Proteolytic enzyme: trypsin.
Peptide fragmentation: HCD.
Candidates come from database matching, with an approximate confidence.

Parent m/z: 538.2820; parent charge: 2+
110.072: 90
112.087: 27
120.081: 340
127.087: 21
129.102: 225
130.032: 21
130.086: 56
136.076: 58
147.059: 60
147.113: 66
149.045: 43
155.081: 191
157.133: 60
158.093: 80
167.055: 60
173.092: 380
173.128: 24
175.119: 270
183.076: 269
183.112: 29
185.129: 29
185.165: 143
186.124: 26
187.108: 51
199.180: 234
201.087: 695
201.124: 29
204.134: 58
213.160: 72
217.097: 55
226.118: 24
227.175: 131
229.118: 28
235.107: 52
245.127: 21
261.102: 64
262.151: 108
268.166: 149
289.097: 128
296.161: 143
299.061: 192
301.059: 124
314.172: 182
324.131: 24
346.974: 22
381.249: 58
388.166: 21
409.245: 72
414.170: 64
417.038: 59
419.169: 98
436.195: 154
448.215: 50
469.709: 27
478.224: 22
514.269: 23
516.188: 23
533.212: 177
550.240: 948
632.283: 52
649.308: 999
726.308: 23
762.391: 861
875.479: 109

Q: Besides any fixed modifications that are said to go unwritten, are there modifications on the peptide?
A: Yep: propionamide on C7.

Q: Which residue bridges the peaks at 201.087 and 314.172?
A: The gap amounts to 113.085; the matching residue is leucine or isoleucine (L/I) at residue mass 113.084.

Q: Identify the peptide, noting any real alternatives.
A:
1. EAILVNC[Propionamide]SR 0.90

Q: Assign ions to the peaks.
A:
175.119 y1
262.151 y2
436.195 y3
550.240 y4
649.308 y5
762.391 y6
875.479 y7
201.087 b2
314.172 b3
158.093 y1-NH3
245.127 y2-NH3
419.169 y3-NH3
533.212 y4-NH3
632.283 y5-NH3
183.076 b2-H2O
296.161 b3-H2O
409.245 b4-H2O
173.092 a2
157.133 internal-AI-CO
185.129 internal-AI
185.165 internal-LV-CO
199.180 internal-IL-CO
213.160 internal-LV
227.175 internal-IL
261.102 internal-NC[Propionamide]-CO
289.097 internal-NC[Propionamide]
388.166 internal-VNC[Propionamide]
112.087 immonium R-NH3